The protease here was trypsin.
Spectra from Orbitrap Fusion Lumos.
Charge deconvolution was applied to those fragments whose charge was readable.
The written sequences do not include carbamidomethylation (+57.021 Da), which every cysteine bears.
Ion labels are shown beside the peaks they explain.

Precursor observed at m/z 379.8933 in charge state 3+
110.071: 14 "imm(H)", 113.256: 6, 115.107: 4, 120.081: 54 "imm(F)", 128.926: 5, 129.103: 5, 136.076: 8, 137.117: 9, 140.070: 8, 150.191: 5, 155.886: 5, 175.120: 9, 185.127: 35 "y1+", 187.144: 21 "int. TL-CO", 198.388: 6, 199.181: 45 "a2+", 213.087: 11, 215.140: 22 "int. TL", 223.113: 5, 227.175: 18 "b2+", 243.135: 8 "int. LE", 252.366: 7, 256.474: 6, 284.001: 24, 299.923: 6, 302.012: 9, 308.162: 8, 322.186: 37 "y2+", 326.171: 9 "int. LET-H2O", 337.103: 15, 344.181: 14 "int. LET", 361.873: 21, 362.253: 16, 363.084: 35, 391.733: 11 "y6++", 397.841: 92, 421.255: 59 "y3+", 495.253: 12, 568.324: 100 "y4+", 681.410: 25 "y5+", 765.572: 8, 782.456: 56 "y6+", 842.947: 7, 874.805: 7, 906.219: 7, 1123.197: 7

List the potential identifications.
LLETLFVHR[Label:13C(6)15N(4)] (99%)

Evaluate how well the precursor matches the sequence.
The calculated m/z comes out at 379.8933, for an error of -0.1 ppm.